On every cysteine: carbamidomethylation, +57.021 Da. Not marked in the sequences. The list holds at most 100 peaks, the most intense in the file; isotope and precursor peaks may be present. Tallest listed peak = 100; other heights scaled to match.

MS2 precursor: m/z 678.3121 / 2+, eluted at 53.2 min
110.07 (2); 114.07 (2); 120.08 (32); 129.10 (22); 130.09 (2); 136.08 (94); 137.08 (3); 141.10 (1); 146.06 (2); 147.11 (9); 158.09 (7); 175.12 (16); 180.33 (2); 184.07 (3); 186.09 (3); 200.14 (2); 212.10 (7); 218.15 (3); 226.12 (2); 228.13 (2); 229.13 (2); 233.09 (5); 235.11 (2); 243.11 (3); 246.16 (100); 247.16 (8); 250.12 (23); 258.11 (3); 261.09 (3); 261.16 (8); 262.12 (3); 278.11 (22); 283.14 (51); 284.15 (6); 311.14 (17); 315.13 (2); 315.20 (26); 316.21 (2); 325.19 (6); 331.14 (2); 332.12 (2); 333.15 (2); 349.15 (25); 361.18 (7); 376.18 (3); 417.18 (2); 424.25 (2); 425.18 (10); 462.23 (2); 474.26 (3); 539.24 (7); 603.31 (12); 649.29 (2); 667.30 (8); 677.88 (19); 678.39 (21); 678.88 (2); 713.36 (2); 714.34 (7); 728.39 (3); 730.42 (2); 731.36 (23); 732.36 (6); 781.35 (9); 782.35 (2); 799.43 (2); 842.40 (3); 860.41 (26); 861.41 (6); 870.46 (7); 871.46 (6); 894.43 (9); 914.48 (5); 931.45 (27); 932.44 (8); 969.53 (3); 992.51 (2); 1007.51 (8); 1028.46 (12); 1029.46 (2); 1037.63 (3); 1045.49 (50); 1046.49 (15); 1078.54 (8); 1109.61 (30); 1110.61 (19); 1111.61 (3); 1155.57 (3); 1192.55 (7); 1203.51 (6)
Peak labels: 120.08 [immonium F], 136.08 [immonium Y], 137.08 [immonium Y+i], 158.09 [y(1)-NH3], 175.12 [y(1)], 186.09 [int. NA], 229.13 [y(2)-NH3], 246.16 [y(2)], 247.16 [y(2)+i], 258.11 [int. EQ], 262.12 [int. FN], 283.14 [a(2)], 284.15 [a(2)+i], 311.14 [b(2)], 315.13 [int. NAE], 333.15 [int. FNA], 361.18 [y(3)], 425.18 [b(3)], 474.26 [y(4)], 603.31 [y(5)], 713.36 [y(6)-H2O], 714.34 [y(6)-NH3], 731.36 [y(6)], 842.40 [y(7)-H2O], 860.41 [y(7)], 861.41 [y(7)+i], 931.45 [y(8)], 1028.46 [y(9)-NH3], 1029.46 [y(9)-NH3+i], 1045.49 [y(9)], 1046.49 [y(9)+i], 1192.55 [y(10)]
Top hit: YFNAEQELDAR, probability 0.99
Error: -4.2 ppm | Bonds covered: 10 of 10 | Protein: Ribosome hibernation promoting factor (raiA, A0AAX1K1E3) | Protein positions: 31-41 | Neutral mass: 1354.610 Da

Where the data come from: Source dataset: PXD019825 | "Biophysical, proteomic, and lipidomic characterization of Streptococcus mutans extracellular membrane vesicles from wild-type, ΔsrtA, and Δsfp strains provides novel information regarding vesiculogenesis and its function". Source organism: Streptococcus mutans serotype C. Sample details: material: cytoplasmic membrane; medium: Terleckyj defined medium; genotype: srtA deletion. The peptides result from digestion with trypsin. Acquisition instrument: Q Exactive HF.